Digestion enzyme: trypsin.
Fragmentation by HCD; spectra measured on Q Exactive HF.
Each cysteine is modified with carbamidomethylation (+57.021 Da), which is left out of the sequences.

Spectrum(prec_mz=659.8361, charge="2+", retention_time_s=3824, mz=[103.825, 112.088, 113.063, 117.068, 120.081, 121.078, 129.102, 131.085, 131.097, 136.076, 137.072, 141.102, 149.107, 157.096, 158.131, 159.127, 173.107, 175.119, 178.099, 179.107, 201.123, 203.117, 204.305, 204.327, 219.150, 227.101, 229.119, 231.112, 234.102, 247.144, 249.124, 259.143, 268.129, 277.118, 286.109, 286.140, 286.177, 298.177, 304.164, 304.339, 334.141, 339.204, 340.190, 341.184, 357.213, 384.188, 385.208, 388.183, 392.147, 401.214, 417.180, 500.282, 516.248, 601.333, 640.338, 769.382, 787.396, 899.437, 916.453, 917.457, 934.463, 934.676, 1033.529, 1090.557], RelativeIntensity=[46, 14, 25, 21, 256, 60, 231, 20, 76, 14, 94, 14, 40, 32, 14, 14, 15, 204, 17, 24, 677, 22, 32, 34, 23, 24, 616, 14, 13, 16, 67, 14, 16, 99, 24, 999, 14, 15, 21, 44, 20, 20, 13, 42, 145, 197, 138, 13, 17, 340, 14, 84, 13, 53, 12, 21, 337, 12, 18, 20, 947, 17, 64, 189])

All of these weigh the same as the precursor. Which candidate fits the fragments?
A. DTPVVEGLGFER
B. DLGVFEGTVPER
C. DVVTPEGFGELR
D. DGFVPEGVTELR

(B)
Matching b and y ions: 2 for A, 12 for B, 1 for C and 3 for D.

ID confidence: confident, 99%
Labelled peaks: 175.119 (y1), 304.164 (y2), 401.214 (y3), 500.282 (y4), 601.333 (y5), 787.396 (y7), 934.463 (y8), 1033.529 (y9), 1090.557 (y10), 229.119 (b2), 286.140 (b3), 385.208 (b4), 384.188 (y3-NH3), 640.338 (y6-H2O), 769.382 (y7-H2O), 916.453 (y8-H2O), 268.129 (b3-H2O), 201.123 (a2), 357.213 (a4), 129.102 (GV-CO internal), 157.096 (GV internal), 219.150 (VF-CO internal), 227.101 (PE internal), 247.144 (VF internal), 249.124 (FE-CO internal), 277.118 (FE internal), 298.177 (TVP internal), 334.141 (FEG internal), 112.088 (imm R-NH3), 120.081 (imm F), 917.457 (y8-H2O M+1)